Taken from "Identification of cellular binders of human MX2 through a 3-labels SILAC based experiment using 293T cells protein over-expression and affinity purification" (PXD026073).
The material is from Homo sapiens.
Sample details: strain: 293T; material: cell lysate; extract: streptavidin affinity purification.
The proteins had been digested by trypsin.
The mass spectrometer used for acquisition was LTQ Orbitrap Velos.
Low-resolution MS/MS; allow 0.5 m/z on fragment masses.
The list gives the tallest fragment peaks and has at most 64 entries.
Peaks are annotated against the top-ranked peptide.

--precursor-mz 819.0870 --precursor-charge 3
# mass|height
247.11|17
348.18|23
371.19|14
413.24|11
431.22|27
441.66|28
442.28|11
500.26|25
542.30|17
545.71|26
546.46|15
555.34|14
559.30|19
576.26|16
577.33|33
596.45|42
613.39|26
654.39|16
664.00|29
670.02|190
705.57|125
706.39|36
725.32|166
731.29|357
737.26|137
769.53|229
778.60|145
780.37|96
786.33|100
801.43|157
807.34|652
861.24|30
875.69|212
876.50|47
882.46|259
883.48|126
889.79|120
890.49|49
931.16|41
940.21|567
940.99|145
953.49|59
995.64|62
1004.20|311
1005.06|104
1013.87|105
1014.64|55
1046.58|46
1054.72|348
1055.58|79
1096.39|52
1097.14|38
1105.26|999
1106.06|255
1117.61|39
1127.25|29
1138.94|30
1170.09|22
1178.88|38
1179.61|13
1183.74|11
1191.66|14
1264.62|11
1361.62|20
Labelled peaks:
500.26 y_4
613.39 y_5 +L
882.46 y_8 +PAT
953.49 y_9 +A
545.71 y_10++ +H
1191.66 y_11 +T
705.57 y_13++ +AF
769.53 y_14++ +Q
875.69 y_16++ +LV
940.21 y_17++ +E
1004.20 y_18++ +Q
1054.72 y_19++ +T
1105.26 y_20++ +T
737.26 y_20+++
1178.88 y_21++ +F
786.33 y_21+++
247.11 b_2 +VF
348.18 b_3 +T
577.33 b_5 +TQ
1046.58 b_9
1117.61 b_10 +A
1264.62 b_11 +F
931.16 y_17-H2O++
731.29 y_20-H2O+++
431.22 b_4-H2O
801.43 b_7-H2O
778.60 b_14-H2O++
1127.25 b_21-H2O++
890.49 a_8
670.02 y_12++ or y_18+++
883.48 y_8 M+1
Call: VFTTQELVQAFTHAPATLEADR(+10)
Posterior probability: 0.99
Elemental formula: C103[13C]6H169N25[15N]4O35
Mass error: -1.1 ppm
Share of listed intensity explained: 67%
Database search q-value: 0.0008
Protein: Activator of 90 kDa heat shock protein ATPase homolog 1 (AHSA1, O95433)
Residues: 225-246
Observed mass: 2454.239 Da
Order not fixed by the main ion series: L7-V8, P15-T17, E19-R22